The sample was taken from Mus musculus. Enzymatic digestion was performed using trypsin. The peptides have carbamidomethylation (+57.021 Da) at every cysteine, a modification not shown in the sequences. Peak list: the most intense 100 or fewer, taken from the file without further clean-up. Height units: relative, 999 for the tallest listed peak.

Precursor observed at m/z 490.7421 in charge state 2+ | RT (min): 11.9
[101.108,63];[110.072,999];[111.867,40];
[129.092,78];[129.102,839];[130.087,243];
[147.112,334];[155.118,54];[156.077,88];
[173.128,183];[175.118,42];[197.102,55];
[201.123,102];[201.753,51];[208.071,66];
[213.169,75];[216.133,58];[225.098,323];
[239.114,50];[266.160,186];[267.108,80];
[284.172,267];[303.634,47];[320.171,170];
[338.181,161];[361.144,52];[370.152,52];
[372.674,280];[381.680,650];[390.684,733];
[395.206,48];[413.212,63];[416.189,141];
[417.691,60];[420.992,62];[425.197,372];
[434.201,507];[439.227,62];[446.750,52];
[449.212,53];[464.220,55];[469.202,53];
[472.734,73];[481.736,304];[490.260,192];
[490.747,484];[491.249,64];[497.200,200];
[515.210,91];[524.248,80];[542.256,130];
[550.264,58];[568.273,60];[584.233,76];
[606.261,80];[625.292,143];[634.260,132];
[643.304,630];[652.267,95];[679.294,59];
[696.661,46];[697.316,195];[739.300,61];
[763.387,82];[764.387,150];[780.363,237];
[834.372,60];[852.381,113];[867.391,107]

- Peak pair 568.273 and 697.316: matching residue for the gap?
  Taking the difference yields 129.043, in agreement with glutamate (E), residue mass 129.043.

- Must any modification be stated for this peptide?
  Nope.

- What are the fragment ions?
  * 110.072 = H immonium
* 129.102 = y1-H2O
* 390.684 = y6^2
* 381.680 = y6-H2O^2
* 643.304 = y5
* 434.201 = y7^2
* 425.197 = y7-H2O^2
* 147.112 = y1
* 225.098 = int. SH
* 481.736 = parent-H2O^2
* 284.172 = y2
* 130.087 = y1-NH3
* 780.363 = y6
* 497.200 = int. HTEE
* 697.316 = b6
* 266.160 = y2-H2O
* 173.128 = a2
* 320.171 = b3-H2O
* 338.181 = b3
* 625.292 = y5-H2O
* 542.256 = y4
* 867.391 = y7
* 201.123 = b2
* 524.248 = y4-H2O
* 267.108 = int. EH
* 413.212 = y3
* 101.108 = K immonium
* 439.227 = b4
* 568.273 = b5
* 417.691 = b7^2
* 834.372 = b7
* 679.294 = b6-H2O
* 550.264 = b5-H2O
* 197.102 = int. SH-CO
* 239.114 = int. HT
* 395.206 = y3-H2O

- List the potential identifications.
  LSHTEEHK (confidence 99%)

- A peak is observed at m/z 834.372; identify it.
  The signal at m/z 834.372 is annotated b7: the first 7 residues (LSHTEEH), charge 1+.

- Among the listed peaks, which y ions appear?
  y1, y2, y3, y4, y5, y6 and y7.

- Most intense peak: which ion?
  The peak at m/z 110.072 is H immonium: the immonium ion of histidine.